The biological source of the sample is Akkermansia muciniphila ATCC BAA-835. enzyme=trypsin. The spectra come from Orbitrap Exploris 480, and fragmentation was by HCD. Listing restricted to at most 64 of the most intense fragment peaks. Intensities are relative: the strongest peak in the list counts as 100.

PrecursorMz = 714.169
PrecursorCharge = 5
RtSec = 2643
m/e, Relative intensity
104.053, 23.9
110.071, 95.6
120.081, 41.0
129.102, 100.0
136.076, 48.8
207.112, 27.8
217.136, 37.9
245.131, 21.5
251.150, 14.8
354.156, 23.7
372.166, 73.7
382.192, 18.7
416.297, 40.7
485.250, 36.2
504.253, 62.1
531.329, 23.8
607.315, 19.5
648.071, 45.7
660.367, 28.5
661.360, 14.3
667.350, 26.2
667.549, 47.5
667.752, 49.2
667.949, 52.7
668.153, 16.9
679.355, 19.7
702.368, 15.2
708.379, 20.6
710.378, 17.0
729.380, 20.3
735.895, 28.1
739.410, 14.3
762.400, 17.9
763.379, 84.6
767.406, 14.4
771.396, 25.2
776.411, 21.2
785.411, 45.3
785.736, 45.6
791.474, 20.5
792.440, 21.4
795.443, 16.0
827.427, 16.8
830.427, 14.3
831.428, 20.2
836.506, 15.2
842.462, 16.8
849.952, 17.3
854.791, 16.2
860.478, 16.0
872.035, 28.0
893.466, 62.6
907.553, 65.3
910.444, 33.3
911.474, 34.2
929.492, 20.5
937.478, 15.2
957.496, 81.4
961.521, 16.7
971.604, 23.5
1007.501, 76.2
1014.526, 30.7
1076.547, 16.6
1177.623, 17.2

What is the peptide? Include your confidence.
SFHIMLTVFHPETLYGMKKWLPFCEDLRK [firm]

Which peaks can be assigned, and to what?
immonium M at 104.053; immonium H at 110.071; immonium F at 120.081; y1-H2O at 129.102; immonium Y at 136.076; a2 at 207.112; internal-IM-CO at 217.136; internal-IM at 245.131; internal-HI at 251.150; b3-H2O at 354.156; b3 at 372.166; y6 2+ at 382.192; y3 at 416.297; b4 at 485.250; y8 2+ at 504.253; y4 at 531.329; b10 2+ at 607.315; y5 at 660.367; y27 5+ at 667.350; y27 5+ 13C at 667.549; y27 5+ 13C2 at 667.752; y27 5+ 13C3 at 667.949; b6 at 729.380; y6 at 763.379; y19 3+ at 785.411; b14 2+ at 827.427; b7 at 830.427; y7 at 910.444; b8-H2O at 911.474; b8 at 929.492; b16 2+ at 937.478; y15 2+ at 957.496; y8 at 1007.501; b9 at 1076.547; y19 2+ at 1177.623